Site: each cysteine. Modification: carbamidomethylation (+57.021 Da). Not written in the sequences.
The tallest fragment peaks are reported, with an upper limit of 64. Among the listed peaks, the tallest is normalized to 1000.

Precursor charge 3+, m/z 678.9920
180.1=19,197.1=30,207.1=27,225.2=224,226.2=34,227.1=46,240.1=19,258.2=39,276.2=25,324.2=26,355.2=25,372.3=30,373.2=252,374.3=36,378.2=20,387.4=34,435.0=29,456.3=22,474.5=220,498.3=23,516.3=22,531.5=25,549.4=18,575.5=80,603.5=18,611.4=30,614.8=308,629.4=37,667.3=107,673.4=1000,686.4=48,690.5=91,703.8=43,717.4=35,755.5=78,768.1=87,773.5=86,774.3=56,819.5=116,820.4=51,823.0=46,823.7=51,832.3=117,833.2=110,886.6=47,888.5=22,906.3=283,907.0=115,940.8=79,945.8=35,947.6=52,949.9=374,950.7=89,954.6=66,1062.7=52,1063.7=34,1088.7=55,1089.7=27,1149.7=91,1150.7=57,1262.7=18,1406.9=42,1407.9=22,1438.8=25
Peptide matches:
1) HSFGSLGSLSDKESETPEK (prob. 0.99)
Formula: C86H135N23O34
Matched intensity: 55%
Source protein: Serine/threonine-protein kinase tousled-like 1 (TLK1, Q9UKI8)
Taxon: Homo sapiens
Measured neutral mass: 2033.954 Da
Cleavage: one end was not made by the enzyme
Residues the ladder does not order: G4-S5, E15-T16, E18-K19
Identified fragments:
| m/z | ion |
|---|---|
| 276.2 | y2+ |
| 373.2 | y3+ |
| 603.5 | y5+ |
| 690.5 | y6+ |
| 819.5 | y7+ |
| 947.6 | y8+ |
| 1062.7 | y9+ |
| 1149.7 | y10+ |
| 575.5 | y10++ |
| 1262.7 | y11+ |
| 1406.9 | y13+ |
| 906.3 | y17++ |
| 949.9 | y18++ |
| 225.2 | b2+ |
| 372.3 | b3+ |
| 516.3 | b5+ |
| 629.4 | b6+ |
| 686.4 | b7+ |
| 773.5 | b8+ |
| 387.4 | b8++ |
| 886.6 | b9+ |
| 1088.7 | b11+ |
| 258.2 | y2-H2O+ |
| 456.3 | y4-H2O+ |
| 207.1 | b2-H2O+ |
| 498.3 | b5-H2O+ |
| 611.4 | b6-H2O+ |
| 755.5 | b8-H2O+ |
| 823.0 | b16-H2O++ |
| 474.5 | y8++ or y4+ |
| 832.3 | b16++ or y16++ |
| 374.3 | y3+ 13C |
| 774.3 | b8+ 13C |
| 820.4 | y7+ 13C |
| 1063.7 | y9+ 13C |
| 1089.7 | b11+ 13C |
| 1150.7 | y10+ 13C |
| 1407.9 | y13+ 13C |

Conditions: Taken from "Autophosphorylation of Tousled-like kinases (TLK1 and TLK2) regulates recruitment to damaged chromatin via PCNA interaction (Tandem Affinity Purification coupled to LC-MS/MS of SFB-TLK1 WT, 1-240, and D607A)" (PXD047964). The analysed material came from Homo sapiens. Conditions of this sample: strain: HEK293T; material: cells; treatment: tandem affinity purification with SFB-TLK1 bait; extract: streptavidin and S-protein affinity purified complexes. Digestion of the proteins employed trypsin. Instrument used: Orbitrap Fusion Lumos. Fragments were measured at unit resolution, so match them within 0.5 m/z.